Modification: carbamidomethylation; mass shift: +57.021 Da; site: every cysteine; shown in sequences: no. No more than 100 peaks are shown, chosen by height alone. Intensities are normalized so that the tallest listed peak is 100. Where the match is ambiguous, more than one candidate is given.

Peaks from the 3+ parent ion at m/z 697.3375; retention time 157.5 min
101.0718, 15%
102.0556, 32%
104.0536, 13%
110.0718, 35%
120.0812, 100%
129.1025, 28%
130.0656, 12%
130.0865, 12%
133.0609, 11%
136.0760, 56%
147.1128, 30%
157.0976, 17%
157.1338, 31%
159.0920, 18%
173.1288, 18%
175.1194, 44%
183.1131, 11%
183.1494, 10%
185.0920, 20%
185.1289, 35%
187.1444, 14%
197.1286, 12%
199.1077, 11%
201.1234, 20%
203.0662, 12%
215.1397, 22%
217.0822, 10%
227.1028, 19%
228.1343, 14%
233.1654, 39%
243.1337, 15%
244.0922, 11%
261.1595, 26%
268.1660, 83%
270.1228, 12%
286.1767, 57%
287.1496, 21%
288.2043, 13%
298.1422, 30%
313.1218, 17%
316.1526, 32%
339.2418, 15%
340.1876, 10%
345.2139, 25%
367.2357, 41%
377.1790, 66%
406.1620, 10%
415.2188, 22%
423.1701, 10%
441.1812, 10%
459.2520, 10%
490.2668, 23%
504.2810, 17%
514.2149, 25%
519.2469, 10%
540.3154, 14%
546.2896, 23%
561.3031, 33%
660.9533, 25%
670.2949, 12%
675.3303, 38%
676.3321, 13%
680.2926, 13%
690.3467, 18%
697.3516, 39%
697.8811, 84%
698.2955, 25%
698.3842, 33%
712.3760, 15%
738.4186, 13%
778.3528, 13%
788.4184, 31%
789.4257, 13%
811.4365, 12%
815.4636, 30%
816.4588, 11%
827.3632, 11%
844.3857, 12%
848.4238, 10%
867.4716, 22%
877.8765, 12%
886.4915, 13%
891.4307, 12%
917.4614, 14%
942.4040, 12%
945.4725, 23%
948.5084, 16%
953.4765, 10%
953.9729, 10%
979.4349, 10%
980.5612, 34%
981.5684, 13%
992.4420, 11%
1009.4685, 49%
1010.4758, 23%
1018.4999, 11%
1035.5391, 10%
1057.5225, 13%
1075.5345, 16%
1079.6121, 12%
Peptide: FLEEFVSYGTEIESNPTK (99%)
Mass error: +0.7 ppm; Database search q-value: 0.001; Order taken from the database: F1-L2, F5-Y8, P16-T17
Peaks accounted for: 102.0556 = Imm-E; 120.0812 = Imm-F; 129.1025 = y1-H2O; 130.0865 = y1-NH3; 136.0760 = Imm-Y; 147.1128 = y1; 233.1654 = a2; 261.1595 = b2; 345.2139 = y3; 406.1620 = internal-EEF; 459.2520 = y4; 519.2469 = b4; 546.2896 = y5; 675.3303 = y6; 676.3321 = y6 iso1; 788.4184 = y7; 789.4257 = y7 iso1; 917.4614 = y8; 1018.4999 = y9; 1057.5225 = y10-H2O; 1075.5345 = y10

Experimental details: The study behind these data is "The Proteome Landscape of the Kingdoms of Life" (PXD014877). A survey of the proteomes of about 100 taxonomically diverse organisms from all kingdoms of life (bacteria, archaea, protists, fungi, plants, animals), measured with one standardized workflow using a microstructured chromatography column. Eukaryotic digests were split into 8 high-pH reversed-phase fractions, while prokaryotes were measured as single runs. The data are used to compare proteome composition across species and to train peptide property prediction. Sample conditions: organism: Gallus gallus; fraction: high-pH fraction 7. The digestion used trypsin. Fragment spectra were generated by HCD and measured on Q Exactive.